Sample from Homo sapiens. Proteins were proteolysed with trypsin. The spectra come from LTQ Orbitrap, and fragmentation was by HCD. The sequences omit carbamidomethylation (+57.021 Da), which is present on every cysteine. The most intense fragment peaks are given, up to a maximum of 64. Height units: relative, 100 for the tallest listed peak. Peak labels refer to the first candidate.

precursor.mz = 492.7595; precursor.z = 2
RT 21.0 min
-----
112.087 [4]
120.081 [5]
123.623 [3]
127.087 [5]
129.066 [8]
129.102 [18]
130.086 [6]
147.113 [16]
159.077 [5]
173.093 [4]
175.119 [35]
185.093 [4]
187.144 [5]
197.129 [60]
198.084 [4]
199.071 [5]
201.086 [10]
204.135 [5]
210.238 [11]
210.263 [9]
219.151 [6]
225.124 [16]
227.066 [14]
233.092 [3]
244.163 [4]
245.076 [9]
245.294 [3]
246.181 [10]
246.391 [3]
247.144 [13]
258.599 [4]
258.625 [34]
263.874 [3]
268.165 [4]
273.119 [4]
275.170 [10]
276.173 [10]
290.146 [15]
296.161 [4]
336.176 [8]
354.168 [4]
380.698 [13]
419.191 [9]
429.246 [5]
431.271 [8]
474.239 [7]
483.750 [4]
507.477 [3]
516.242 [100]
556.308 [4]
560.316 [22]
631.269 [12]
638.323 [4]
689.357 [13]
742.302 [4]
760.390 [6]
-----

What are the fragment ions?
| m/z | ion |
|---|---|
| 112.087 | imm. R-NH3 |
| 175.119 | y(1)+ |
| 197.129 | a(2)+ |
| 225.124 | b(2)+ |
| 268.165 | a(3)+ |
| 296.161 | b(3)+ |
| 336.176 | y(5)-H2O++ |
| 380.698 | y(6)++ |
| 431.271 | y(3)+ |
| 483.750 | prec-H2O++ |
| 560.316 | y(4)+ |
| 689.357 | y(5)+ |
| 760.390 | y(6)+ |

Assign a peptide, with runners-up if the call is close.
(-17.03)-QLAEEQKR, probability 0.98